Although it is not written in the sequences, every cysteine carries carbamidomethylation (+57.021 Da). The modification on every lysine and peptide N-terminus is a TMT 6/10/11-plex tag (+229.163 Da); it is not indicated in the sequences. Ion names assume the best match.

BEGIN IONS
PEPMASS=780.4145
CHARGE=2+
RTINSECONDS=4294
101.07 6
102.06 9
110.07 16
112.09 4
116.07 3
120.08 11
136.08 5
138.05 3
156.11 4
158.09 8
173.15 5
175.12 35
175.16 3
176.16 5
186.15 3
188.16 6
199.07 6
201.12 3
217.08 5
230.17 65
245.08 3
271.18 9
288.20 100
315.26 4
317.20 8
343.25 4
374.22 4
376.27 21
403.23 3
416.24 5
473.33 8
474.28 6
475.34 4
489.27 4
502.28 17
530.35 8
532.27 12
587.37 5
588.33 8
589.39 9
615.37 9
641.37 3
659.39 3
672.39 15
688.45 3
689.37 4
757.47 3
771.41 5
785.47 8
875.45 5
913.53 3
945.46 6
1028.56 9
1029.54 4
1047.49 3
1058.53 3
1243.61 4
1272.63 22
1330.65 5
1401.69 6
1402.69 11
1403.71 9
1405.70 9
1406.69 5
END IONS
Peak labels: y1 (175.12); y2 (288.20); y3 (403.23); y4 (532.27); y8 (945.46); b1 (317.20); b2 (374.22); b3 (502.28); b4 (615.37); b5 (672.39); b6 (785.47); b7 (913.53); b8 (1028.56); b10 (1272.63); y1-NH3 (158.09); y2-NH3 (271.18); a4 (587.37); precursor-H2O^2+ (771.41); int DE-CO (217.08); int DE (245.08); Imm-Q (101.07); Imm-E (102.06); Imm-R-NH3 (112.09); tag ion (230.17)
Suggested sequence: SGQLGLQDEDLR
Match confidence: firm, 99%
Modified residues: only the fixed ones | Elemental formula: C62[13C]4H111N18[15N]O24 | Precursor error: -0.6 ppm | From protein: Secretogranin-2 (SCG2, A0A8I3NTU0) | Taxon: Canis lupus | Neutral mass: 1558.814 Da
Apparently also in the isolation window: CVVTGEDGSESEATVNVK [z=3] - y1 (376.27); y2 (475.34); b2 (489.27); b3 (588.33); y3 (589.39); y4 (688.45); b6 (875.45); b8 (1047.49)

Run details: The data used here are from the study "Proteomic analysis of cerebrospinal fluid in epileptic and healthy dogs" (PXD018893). In terms of species, the sample is from Canis lupus familiaris. Conditions of this sample: material: cerebrospinal fluid. The proteins were cleaved with trypsin. Source instrument: Q Exactive Plus.